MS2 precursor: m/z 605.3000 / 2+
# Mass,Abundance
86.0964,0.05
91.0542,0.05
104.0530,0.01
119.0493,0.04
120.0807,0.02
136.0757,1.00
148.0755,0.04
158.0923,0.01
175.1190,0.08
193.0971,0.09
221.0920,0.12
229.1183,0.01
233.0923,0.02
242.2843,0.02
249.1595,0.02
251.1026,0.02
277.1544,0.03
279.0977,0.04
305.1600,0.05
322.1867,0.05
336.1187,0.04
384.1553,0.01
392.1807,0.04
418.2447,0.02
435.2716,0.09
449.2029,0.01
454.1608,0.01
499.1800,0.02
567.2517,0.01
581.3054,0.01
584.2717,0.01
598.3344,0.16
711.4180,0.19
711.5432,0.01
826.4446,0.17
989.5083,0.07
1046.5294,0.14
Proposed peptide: YGYDLYIFR
Certainty: near certain
Runners-up: -
Mods: none; Formula: C60H80N12O15; Precursor mass error: -1.0 ppm; Cleavages seen: 8 of 8; Precursor neutral mass: 1208.585 Da
What each peak is: 86.0964 imm(L/I) | 120.0807 imm(F) | 136.0757 imm(Y) | 158.0923 y1-NH3 | 175.1190 y1 | 193.0971 a2 | 221.0920 b2 | 229.1183 internal DL | 249.1595 internal LY-CO | 251.1026 internal YD-CO | 277.1544 internal LY | 279.0977 internal YD | 305.1600 y2-NH3 | 322.1867 y2 | 336.1187 internal GYD | 384.1553 b3 | 392.1807 internal YDL | 418.2447 y3-NH3 | 435.2716 y3 | 449.2029 internal GYDL | 499.1800 b4 | 581.3054 y4-NH3 | 598.3344 y4 | 711.4180 y5 | 826.4446 y6 | 989.5083 y7 | 1046.5294 y8

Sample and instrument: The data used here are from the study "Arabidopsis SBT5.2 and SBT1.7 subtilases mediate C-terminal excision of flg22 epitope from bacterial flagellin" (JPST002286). The sample: organism: Arabidopsis thaliana; strain: Columbia; material: native 2D gel piece of submerged culture medium; genotype: wild type; medium: B5 liquid medium with 1% sucrose; extract: in-gel Lys-C/trypsin digest; in-gel activity: highest active spot. Proteins were subjected to digestion with trypsin. Recorded with HCD fragmentation (instrument: Q Exactive).